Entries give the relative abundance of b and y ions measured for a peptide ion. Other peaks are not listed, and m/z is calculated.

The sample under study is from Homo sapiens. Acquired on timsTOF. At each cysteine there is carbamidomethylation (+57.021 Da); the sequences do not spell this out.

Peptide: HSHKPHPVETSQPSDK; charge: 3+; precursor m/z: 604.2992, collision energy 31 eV
349.172[34] y3
446.225[41] y4
460.746[48] b8^2
490.252[45] b4
544.267[100] y10^2
575.791[61] b10^2
619.307[72] b11^2
661.315[42] y6
661.323[87] y12^2
724.364[40] b6
725.370[48] y13^2
762.363[7] y7
793.900[64] y14^2
837.416[18] y15^2
891.405[10] y8
990.474[34] y9
1087.527[28] y10

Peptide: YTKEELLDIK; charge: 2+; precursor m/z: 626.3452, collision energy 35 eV
260.197[32] y2
375.224[100] y3
488.308[13] y4
522.256[40] b4
601.392[68] y5
651.298[25] b5
730.435[53] y6
764.383[22] b6
859.477[39] y7
877.467[38] b7
987.572[14] y8
992.494[25] b8
1088.620[33] y9
1105.578[49] b9

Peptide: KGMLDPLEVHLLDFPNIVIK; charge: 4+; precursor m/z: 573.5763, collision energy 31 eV
260.197[56] y2
317.164[44] b3
359.265[50] y3
430.248[48] b4
472.349[49] y4
545.275[60] b5
560.795[77] b10^2
586.392[53] y5
617.337[25] b11^2
642.328[75] b6
673.879[55] b12^2
683.445[74] y6
704.422[50] y12^2
731.392[54] b13^2
755.412[17] b7
804.926[45] b14^2
830.513[44] y7
884.455[31] b8
910.474[100] b16^2
945.540[38] y8
983.523[44] b9
1058.625[41] y9
1120.582[27] b10
1461.777[18] b13

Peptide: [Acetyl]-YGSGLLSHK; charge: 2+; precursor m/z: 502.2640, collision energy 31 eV
350.135[49] b3
371.204[40] y3
407.156[58] b4
484.288[100] y4
520.240[68] b5
654.393[61] y6

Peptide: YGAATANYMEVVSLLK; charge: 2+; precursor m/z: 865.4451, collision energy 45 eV
292.129[42] b3
363.166[100] b4
373.281[41] y3
460.313[84] y4
464.214[15] b5
535.251[21] b6
559.381[66] y5
649.294[39] b7
658.450[37] y6
787.492[17] y7
918.533[14] y8
1081.596[14] y9
1195.639[30] y10
1266.676[15] y11

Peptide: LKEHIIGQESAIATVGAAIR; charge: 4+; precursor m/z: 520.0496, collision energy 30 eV
288.203[30] y2
359.240[18] y3
430.277[26] y4
487.299[100] y5
508.288[19] b4
568.309[19] b10^2
586.367[52] y6
603.828[48] b11^2
621.372[45] b5
660.370[13] b12^2
687.415[18] y7
734.456[18] b6
746.412[3] b14^2
758.452[38] y8
791.477[18] b7
919.536[5] b8
1029.605[17] y11
1048.579[25] b9
1135.611[16] b10

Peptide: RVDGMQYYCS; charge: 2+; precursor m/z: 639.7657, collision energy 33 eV
266.081[51] y2
559.266[27] b5
687.324[67] b6
720.266[41] y5
850.388[100] b7
1013.451[38] b8

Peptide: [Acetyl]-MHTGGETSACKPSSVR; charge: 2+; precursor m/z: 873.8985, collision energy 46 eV
274.187[55] y2
311.117[58] b2
545.304[100] y5
655.250[40] b6
673.399[45] y6
756.298[36] b7
833.430[12] y7
843.330[23] b8
1202.493[15] b11
1278.611[45] y12
1335.632[26] y13

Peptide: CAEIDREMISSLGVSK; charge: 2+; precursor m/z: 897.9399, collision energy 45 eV
333.213[26] y3
503.319[74] y5
590.351[100] y6
677.383[33] y7
874.372[35] b7
1005.413[83] b8
1206.651[77] y11
1292.561[87] b11
1405.645[25] b12

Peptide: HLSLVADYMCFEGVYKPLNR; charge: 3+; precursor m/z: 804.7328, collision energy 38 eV
251.150[52] b2
289.162[56] y2
338.182[61] b3
402.246[51] y3
451.266[37] b4
473.777[41] y8^2
499.299[28] y4
538.298[51] y9^2
550.335[38] b5
621.372[17] b6
627.394[88] y5
669.305[100] b11^2
691.848[46] y11^2
736.399[13] b7
757.368[43] y12^2
790.457[35] y6
838.900[53] y13^2
899.462[13] b8
931.932[23] y15^2
946.547[44] y8
981.466[49] y16^2
1030.503[32] b9
1075.589[41] y9
1081.524[36] y18^2
1190.533[41] b10

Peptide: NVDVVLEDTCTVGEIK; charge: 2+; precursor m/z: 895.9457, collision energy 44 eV
329.146[45] b3
389.239[25] y3
428.214[100] b4
446.261[33] y4
527.282[27] b5
545.329[23] y5
640.366[35] b6
646.377[46] y6
769.409[39] b7
806.408[35] y7
1022.482[25] y9
1151.525[37] y10
1264.609[13] y11
1363.677[17] y12